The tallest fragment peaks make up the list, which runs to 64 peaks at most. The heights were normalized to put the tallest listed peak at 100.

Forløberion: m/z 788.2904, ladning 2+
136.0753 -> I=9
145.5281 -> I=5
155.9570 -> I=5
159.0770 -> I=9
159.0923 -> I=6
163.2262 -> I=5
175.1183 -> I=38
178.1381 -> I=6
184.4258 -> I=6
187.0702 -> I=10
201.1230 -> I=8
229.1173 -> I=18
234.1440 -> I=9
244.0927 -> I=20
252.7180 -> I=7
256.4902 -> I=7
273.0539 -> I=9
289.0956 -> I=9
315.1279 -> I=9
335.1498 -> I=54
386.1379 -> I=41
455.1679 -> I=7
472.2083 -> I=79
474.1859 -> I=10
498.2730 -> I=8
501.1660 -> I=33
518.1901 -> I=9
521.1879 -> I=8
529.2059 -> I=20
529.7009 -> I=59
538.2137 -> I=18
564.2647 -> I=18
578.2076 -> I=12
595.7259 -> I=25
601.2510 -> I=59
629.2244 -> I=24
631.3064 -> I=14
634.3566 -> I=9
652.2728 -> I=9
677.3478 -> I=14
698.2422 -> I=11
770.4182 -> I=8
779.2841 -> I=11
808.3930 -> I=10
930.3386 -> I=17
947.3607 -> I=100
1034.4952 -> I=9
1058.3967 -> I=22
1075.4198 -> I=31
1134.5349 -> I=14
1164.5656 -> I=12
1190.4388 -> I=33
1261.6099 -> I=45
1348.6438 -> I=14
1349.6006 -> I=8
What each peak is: 175.1183 -> y1, 335.1498 -> y2, 472.2083 -> y3, 601.2510 -> y4, 947.3607 -> y6, 474.1859 -> y6++, 1075.4198 -> y7, 538.2137 -> y7++, 1190.4388 -> y8, 595.7259 -> y8++, 652.2728 -> y9++, 273.0539 -> b2, 386.1379 -> b3, 501.1660 -> b4, 629.2244 -> b5, 930.3386 -> y6-NH3, 1058.3967 -> y7-NH3, 529.2059 -> y7-H2O++, 529.7009 -> y7-NH3++, 779.2841 -> prec-H2O++, 201.1230 -> int. LD-CO, 229.1173 -> int. LD, 244.0927 -> int. DQ, 289.0956 -> int. QC[Carbamidomethyl], 159.0923 -> imm(W)
ID: C[Pyro-carbamidomethyl]ELDQC[Carbamidomethyl]WEHC[Carbamidomethyl]R, probability 75%
Measured neutral mass: 1574.566 Da

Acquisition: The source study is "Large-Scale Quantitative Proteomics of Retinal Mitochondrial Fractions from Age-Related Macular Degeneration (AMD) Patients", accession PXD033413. The sample derives from Homo sapiens. The sample: material: retinal pigment epithelium, organelle-enriched fraction; clinical group: no AMD (Minnesota Grading System stage 1). Protein cleavage by trypsin. Spectra from Orbitrap Fusion Lumos.